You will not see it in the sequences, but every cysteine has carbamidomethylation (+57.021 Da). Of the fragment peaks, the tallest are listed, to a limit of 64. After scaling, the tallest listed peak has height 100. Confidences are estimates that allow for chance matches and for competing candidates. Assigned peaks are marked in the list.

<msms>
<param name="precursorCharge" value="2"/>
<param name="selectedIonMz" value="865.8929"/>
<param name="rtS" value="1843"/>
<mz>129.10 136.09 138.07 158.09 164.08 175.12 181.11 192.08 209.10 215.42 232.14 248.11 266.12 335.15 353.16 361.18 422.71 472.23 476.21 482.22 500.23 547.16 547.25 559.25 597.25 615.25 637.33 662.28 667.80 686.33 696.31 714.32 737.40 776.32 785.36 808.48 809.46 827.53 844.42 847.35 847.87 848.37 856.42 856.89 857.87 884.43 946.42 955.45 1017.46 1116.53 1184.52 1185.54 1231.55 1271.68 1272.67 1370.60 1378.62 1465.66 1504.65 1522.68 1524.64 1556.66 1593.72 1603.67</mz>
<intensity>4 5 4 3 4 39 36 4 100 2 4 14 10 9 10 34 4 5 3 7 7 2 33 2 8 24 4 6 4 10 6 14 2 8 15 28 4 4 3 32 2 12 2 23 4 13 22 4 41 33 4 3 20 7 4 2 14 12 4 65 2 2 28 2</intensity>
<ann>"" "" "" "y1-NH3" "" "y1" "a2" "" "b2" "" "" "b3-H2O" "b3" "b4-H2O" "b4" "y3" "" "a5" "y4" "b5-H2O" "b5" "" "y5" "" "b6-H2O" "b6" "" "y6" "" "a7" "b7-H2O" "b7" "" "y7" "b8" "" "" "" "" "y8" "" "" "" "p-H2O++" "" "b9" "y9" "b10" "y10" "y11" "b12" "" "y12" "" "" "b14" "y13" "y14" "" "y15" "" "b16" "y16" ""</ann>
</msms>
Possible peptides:
- HAGSFDVAVANDADADR (very strong, 99%)
Formula: C71H107N23O28
Precursor error: +3.3 ppm
Backbone bonds with an ion: 15 of 16
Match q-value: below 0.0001
Protein: Phosphoglucomutase (pgm, Q0RPE8)
Location: 301-317
Protein's organism: Frankia alni
Order not fixed by the main ion series: A15-D16

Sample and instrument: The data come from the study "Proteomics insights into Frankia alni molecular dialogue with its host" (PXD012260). Origin (species): Frankia alni ACN14a. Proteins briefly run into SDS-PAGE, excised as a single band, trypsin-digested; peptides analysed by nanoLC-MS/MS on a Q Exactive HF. The sample: strain: ACN14a. Proteins were proteolysed with trypsin.